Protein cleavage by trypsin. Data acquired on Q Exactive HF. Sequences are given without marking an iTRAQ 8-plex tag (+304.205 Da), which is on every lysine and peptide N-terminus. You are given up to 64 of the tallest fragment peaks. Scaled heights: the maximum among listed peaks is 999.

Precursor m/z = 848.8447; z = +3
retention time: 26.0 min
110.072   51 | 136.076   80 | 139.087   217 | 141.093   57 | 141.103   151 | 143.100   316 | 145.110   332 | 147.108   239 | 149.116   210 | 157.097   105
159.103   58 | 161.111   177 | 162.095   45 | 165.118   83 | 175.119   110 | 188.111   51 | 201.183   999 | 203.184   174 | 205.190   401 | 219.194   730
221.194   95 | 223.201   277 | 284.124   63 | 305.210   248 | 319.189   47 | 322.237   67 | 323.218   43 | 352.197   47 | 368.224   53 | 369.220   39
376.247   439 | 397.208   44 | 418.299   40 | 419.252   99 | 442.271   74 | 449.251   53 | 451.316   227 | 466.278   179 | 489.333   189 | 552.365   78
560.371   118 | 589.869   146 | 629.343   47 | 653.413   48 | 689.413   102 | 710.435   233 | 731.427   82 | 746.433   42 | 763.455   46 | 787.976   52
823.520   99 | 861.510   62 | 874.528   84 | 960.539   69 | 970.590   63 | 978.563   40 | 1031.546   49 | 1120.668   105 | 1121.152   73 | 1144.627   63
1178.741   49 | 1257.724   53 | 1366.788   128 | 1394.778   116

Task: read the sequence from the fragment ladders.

The precursor is at m/z 848.8447, its charge is 3+, and its neutral mass is 2543.512 Da.

y series, reading in from the C-terminus, initial value water plus a proton (19.018):
y1 451.316: +432.298 = K(+304.21)
y2 552.365: +101.049 = T
y3 653.413: +101.048 = T
y4 710.435: +57.022 = G
y5 823.520: +113.085 = L/I
y6 970.590: +147.070 = F
y(n) 1366.788: +396.198 = residues left unassigned
Step from the last y ion to MH+: 1177.73 = residues left unassigned

b series, N-terminal residue first, counted from a proton (1.007):
b1 376.247: +375.240 = A with the terminal +304.21
b2 489.333: +113.086 = L/I
b3 560.371: +71.038 = A
b4 689.413: +129.042 = E
b5 746.433: +57.020 = G
b6 1178.741: +432.308 = K(+304.21)

Result: ALAEGK{396.198}FLGTTK, incomplete where a mass is shown. L = Leu or Ile.

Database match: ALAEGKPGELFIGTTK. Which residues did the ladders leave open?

396.198: PGEL, 396.201 by calculation
Peptide mass: 2543.509 Da (calculated).

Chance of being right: 0.99
Peaks accounted for:
376.247	b1
305.210	whole tag
710.435	y4
451.316	y1
489.333	b2
589.869	b6++
1366.788	y10
560.371	b3
689.413	b4
823.520	y5
731.427	b9++
552.365	y2
970.590	y6
284.124	internal-PGE
861.510	b11++
787.976	b10++
1178.741	b6
653.413	y3
397.208	internal-PGEL
746.433	b5